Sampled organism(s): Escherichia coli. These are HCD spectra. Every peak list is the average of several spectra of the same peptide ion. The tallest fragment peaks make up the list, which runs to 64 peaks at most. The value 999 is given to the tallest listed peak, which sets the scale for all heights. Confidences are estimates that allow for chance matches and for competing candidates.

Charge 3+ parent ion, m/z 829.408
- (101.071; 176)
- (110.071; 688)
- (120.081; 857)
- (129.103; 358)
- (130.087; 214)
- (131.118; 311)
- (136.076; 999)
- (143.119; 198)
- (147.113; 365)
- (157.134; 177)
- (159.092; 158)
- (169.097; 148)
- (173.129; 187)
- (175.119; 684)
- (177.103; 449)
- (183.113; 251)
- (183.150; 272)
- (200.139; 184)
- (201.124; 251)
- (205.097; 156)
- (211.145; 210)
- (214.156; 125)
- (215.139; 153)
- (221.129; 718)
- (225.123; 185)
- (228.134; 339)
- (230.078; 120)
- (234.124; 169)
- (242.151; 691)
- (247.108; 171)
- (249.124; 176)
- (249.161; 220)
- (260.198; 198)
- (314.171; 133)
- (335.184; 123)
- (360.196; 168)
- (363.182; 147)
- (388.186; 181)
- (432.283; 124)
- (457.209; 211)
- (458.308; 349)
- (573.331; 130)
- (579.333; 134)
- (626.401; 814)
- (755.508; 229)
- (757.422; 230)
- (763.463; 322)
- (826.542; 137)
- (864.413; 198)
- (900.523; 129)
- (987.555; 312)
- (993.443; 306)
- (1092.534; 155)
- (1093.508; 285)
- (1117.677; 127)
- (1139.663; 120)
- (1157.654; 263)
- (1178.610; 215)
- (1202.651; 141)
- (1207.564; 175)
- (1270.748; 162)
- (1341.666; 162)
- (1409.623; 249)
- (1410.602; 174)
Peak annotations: y1 +R 175.119 | y5 626.401 | y6 +H 763.463 | y7 +H 900.523 | y8 +S 987.555 | y10 +GL 1157.654 | y10^2 579.333 | y11 +L 1270.748 | b3 +Q[Gln->pyro-Glu]YL 388.186 | y10-18 1139.663 | a2 247.108 | a3 360.196 | int HPQ 363.182 | immonium Q 101.071 | immonium H 110.071 | immonium F 120.081 | immonium Y 136.076
Candidates:
  Q[Gln->pyro-Glu]YLN[Deamidated]FSSNDYLGLSHHPQIIR	possible
  Q[Gln->pyro-Glu]YLNFSSN[Deamidated]DYLGLSHHPQIIR	possible